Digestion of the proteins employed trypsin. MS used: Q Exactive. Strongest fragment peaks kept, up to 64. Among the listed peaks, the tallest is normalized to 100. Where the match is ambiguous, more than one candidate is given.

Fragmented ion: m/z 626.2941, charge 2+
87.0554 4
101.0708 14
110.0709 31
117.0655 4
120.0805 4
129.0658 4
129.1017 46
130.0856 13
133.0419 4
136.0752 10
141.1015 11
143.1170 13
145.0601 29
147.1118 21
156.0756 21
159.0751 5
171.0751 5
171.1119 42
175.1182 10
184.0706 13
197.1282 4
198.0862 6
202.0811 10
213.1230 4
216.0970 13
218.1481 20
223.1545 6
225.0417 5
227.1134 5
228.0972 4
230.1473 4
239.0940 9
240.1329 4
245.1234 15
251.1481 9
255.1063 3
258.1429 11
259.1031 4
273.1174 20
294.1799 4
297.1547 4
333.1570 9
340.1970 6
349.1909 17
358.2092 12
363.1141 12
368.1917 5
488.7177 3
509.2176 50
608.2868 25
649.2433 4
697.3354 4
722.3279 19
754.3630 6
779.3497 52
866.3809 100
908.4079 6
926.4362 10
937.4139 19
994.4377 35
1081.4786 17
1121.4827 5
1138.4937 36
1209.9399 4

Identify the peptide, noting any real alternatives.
{"LGSGASGNVC[Carbamidomethyl]MAK": "almost certain, 99%"}

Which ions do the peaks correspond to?
147.1118 → y1
218.1481 → y2
349.1909 → y3
509.2176 → y4
608.2868 → y5
722.3279 → y6
779.3497 → y7
866.3809 → y8
937.4139 → y9
994.4377 → y10
1081.4786 → y11
1138.4937 → y12
171.1119 → b2
258.1429 → b3
129.1017 → y1-H2O
130.0856 → y1-NH3
488.7177 → y10-H2O++
240.1329 → b3-H2O
297.1547 → b4-H2O
368.1917 → b5-H2O
143.1170 → a2
230.1473 → a3
101.0708 → int(GA-CO)
117.0655 → int(GS-CO)
129.0658 → int(GA)
145.0601 → int(GS)
159.0751 → int(AS)
184.0706 → int(GSG-H2O)
198.0862 → int(SGA-H2O)
202.0811 → int(GSG)
216.0970 → int(SGA)
259.1031 → int(SGN)
273.1174 → int(GSGA)
363.1141 → int(C[Carbamidomethyl]MA)
87.0554 → Imm-N
133.0419 → Imm-C(cam)

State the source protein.
non-specific serine/threonine protein kinase (MEDL_66138, A0A8S3VER9), residues 227 to 239; the same sequence is also encoded elsewhere (other genes: 1).

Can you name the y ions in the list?
y1, y2, y3, y4, y5, y6, y7, y8, y9, y10, y11 and y12.

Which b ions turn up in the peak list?
b2 and b3.